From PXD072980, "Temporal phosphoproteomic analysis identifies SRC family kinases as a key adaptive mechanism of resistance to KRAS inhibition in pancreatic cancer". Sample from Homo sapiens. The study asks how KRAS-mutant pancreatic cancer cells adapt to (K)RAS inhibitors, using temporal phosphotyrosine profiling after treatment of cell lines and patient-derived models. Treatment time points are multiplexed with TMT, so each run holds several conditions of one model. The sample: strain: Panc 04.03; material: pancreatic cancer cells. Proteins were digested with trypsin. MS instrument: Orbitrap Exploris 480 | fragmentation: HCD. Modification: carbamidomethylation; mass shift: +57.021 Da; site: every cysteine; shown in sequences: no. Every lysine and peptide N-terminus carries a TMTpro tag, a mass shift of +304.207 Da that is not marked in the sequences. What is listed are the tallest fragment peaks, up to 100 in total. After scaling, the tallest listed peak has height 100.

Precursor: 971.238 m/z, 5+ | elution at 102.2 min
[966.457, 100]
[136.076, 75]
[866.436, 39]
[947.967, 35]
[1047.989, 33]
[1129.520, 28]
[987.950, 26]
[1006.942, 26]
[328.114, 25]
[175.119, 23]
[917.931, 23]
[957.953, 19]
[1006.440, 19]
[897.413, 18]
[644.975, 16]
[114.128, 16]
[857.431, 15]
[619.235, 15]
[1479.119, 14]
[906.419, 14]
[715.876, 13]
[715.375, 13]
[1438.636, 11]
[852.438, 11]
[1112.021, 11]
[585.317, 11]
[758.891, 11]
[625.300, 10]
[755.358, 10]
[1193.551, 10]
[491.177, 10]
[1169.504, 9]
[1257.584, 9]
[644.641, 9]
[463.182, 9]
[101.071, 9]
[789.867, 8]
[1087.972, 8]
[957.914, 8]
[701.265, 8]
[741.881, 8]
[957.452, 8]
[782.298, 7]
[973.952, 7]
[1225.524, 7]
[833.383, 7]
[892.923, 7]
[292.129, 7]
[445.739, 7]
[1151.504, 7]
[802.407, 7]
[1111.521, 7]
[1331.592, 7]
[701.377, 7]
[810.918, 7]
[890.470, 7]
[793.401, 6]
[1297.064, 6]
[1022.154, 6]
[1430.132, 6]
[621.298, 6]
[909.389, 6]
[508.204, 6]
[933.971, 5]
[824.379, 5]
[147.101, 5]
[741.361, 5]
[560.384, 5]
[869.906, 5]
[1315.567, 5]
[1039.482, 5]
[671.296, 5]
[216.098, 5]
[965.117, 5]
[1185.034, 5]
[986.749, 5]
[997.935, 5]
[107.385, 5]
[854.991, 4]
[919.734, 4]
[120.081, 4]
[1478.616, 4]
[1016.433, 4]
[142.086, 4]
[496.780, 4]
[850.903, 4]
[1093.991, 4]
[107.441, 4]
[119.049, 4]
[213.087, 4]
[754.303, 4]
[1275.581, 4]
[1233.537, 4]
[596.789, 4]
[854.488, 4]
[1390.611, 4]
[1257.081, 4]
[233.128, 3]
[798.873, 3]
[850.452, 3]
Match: RVPEY(+79.97)YGPYSSQYPDDYQYYPPGVRPESICSMPAYDR via the M+2 peak
How sure: doubtful, 35%
Competing matches: RVPEYY(+79.97)GPYSSQYPDDYQYYPPGVRPESICSMPAYDR via the M+2 peak [doubtful, 25%]; RVPEYYGPYSSQY(+79.97)PDDYQYYPPGVRPESICSMPAYDR via the M+2 peak [doubtful, 15%]; RVPEYYGPYSSQYPDDYQYYPPGVRPESICSMPAY(+79.97)DR via the M+2 peak [doubtful, 5%]
Species: Homo sapiens | Measured neutral mass: 4851.154 Da (M+2 peak)
Marked peaks for the leading candidate: 101.071: imm(Q) | 136.076: imm(Y) | 175.119: y1 | 213.087: internal PD | 216.098: internal SQ | 292.129: internal QY | 328.114: internal PDD | 491.177: internal YPDD | 560.384: b2 | 596.789: b6^2+ | 619.235: internal PDDYQ | 621.298: y5 | 625.300: b7^2+ | 644.641: y17^3+ | 644.975: y17^3+ 13C | 755.358: b9^2+ | 782.298: internal PDDYQY | 789.867: b10-H2O^2+ | 798.873: b10^2+ | 833.383: b11-H2O^2+ | 897.413: b12-H2O^2+ | 906.419: b12^2+ | 917.931: y16^2+ | 957.452: y17-H2O^2+ | 957.953: y17-NH3^2+ | 966.457: y17^2+ | 987.950: b13^2+ | 1039.482: y18-NH3^2+ | 1047.989: y18^2+ | 1093.991: b15^2+ | 1129.520: y19^2+ | 1151.504: b16^2+ | 1185.034: y20-NH3^2+ | 1193.551: y20^2+ | 1297.064: b18^2+ | 1430.132: y24-NH3^2+ | 1438.636: y24^2+